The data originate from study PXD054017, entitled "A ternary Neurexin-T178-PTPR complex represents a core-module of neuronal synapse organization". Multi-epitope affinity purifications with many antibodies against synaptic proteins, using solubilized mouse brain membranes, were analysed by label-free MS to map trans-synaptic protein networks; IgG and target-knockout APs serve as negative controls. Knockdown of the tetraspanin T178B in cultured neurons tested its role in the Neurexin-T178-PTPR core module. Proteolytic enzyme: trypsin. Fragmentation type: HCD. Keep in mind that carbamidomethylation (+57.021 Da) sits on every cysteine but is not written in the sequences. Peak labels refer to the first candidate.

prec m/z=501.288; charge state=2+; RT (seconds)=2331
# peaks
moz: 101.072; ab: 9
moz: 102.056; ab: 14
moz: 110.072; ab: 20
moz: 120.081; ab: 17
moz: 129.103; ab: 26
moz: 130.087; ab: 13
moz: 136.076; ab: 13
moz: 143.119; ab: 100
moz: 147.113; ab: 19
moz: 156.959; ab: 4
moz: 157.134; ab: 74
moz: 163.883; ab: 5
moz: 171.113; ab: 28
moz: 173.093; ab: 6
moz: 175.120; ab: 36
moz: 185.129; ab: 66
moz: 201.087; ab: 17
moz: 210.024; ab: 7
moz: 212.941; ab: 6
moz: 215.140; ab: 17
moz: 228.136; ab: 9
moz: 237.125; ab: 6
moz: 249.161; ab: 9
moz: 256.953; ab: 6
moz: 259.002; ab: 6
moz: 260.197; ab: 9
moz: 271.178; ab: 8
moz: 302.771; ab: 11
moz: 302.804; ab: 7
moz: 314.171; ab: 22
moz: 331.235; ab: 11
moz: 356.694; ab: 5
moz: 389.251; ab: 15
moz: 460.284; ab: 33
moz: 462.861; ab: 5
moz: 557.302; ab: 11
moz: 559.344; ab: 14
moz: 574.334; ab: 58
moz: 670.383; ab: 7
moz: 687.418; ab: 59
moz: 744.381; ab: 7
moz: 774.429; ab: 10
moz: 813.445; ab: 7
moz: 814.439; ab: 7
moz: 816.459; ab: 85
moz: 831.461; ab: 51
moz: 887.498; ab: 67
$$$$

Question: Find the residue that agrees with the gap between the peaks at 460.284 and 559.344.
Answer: Measured gap 99.060 versus residue mass 99.068: a match to valine (V).

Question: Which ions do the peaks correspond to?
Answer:
147.113 → y1 +K
260.197 → y2 +L
331.235 → y3 +A
460.284 → y4 +E
559.344 → y5 +V
774.429 → y7 +SQ
831.461 → y8 +G
171.113 → b2 +GL
228.136 → b3 +G
129.103 → y1-H2O
130.087 → y1-NH3
670.383 → y6-NH3
813.445 → y8-H2O
814.439 → y8-NH3
143.119 → a2
101.072 → Q immonium
102.056 → E immonium

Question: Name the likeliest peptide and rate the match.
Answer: GLGSQVEALK, secure
Further peaks fit a co-eluting peptide: IAELNATIR [z=2] - y1 175.120, b2 185.129, b3 314.171, y3 389.251, y5 574.334, y6 687.418, y7 816.459, y8 887.498